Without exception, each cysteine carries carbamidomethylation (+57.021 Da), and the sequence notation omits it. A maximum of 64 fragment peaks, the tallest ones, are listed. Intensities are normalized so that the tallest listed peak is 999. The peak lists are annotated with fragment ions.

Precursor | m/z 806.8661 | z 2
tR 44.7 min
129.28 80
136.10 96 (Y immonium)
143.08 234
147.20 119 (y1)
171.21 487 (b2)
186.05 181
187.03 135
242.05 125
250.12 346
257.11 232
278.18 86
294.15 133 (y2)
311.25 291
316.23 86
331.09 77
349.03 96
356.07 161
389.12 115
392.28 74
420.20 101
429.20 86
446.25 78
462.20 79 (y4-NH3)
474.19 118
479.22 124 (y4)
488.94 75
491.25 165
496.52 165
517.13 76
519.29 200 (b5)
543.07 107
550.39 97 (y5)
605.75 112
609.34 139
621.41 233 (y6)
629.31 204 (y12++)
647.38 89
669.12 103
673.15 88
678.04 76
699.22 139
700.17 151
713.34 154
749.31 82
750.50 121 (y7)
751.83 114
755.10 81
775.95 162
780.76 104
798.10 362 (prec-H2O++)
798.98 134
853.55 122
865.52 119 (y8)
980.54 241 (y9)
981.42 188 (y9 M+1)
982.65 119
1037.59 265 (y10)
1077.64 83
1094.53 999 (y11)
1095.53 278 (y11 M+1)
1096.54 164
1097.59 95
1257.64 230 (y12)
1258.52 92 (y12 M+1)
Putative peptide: VAANYGGN(deam)DEAANAFK (98%)
PTMs: deamidation on N8; Calculated mass: 1611.7165 Da; Neutral mass: 1611.718 Da; Order not shown by the fragments: V1-A2, A3-N4, N13-A14

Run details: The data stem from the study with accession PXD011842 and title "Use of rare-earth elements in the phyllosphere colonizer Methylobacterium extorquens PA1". Sample: Methylorubrum extorquens PA1. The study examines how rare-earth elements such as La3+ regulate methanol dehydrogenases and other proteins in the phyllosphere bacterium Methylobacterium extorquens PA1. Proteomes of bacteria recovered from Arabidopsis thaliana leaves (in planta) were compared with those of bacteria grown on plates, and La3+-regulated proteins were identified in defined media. Recorded for this sample: strain: PA1; material: bacterial cells. Digestion of the proteins employed trypsin. Spectra from Orbitrap Fusion, fragmentation method HCD. Fragment m/z values are accurate only to about 0.5.